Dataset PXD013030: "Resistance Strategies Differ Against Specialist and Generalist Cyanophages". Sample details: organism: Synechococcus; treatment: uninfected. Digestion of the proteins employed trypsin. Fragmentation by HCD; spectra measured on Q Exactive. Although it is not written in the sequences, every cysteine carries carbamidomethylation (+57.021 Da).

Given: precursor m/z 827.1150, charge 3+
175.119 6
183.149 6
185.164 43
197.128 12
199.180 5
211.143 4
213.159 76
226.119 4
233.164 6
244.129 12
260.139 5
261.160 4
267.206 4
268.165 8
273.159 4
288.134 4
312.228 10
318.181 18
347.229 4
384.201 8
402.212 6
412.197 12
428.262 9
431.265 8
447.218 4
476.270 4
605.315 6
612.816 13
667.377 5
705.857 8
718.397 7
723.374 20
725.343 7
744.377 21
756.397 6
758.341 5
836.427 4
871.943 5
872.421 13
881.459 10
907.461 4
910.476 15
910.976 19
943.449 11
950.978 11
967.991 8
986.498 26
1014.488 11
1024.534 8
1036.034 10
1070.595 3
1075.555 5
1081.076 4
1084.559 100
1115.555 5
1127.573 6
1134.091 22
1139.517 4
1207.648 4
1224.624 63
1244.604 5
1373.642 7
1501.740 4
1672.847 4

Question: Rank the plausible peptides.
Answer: LVVPVASAAGLKEEYAYLEESLK (0.99)

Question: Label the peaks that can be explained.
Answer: 185.164 = a2, 197.128 = internal VP, 213.159 = b2, 268.165 = internal PVA, 312.228 = b3, 347.229 = y3, 476.270 = y4, 605.315 = y5, 718.397 = y6, 723.374 = y20³⁺, 756.397 = y21³⁺, 836.427 = y14²⁺, 871.943 = y15²⁺, 881.459 = y7, 907.461 = y16²⁺, 950.978 = y17²⁺, 986.498 = y18²⁺, 1036.034 = y19²⁺, 1075.555 = y20-H2O²⁺, 1084.559 = y20²⁺, 1115.555 = y9, 1134.091 = y21²⁺, 1244.604 = y10, 1373.642 = y11, 1501.740 = y12